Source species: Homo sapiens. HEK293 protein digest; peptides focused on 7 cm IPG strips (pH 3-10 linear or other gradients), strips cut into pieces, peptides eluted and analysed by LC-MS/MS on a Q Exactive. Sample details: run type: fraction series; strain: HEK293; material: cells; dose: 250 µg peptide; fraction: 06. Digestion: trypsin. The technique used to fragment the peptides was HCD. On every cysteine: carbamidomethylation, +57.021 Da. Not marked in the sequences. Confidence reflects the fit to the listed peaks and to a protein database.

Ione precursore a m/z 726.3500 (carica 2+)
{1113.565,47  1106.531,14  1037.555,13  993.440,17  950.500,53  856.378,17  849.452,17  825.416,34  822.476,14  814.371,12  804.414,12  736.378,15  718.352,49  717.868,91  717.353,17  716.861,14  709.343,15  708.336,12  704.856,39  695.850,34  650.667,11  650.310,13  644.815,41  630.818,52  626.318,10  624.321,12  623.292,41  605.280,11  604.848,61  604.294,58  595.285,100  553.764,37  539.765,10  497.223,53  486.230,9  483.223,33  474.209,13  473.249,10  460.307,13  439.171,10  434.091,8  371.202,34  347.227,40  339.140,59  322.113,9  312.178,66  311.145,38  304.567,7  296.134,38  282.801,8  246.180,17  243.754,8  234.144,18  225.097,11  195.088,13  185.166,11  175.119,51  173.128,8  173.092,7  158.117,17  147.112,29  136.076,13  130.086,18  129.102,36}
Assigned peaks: {"147.11": "y1 +K", "234.14": "y2 +S", "371.20": "y3 +H", "486.23": "y4 +D", "623.29": "y5 +H", "736.38": "y6 +I", "849.45": "y7 +L", "950.50": "y8 +T", "1113.57": "y9 +Y", "339.14": "b3 +[Carbamyl]-TGH", "129.10": "y1-H2O", "130.09": "y1-NH3", "605.28": "y5-H2O", "311.15": "a3", "717.35": "parent-H2O^2", "136.08": "immonium Y"}
Proposed sequence: [Carbamyl]-TGHYTLIHDHSK (confident, 99%)
Chemical formula: C63H94N20O20 | Monoisotopic mass: 1450.6953 Da | Mass error: -6.8 ppm | Backbone bonds with an ion: 9 of 11 | Precursor neutral mass: 1450.685 Da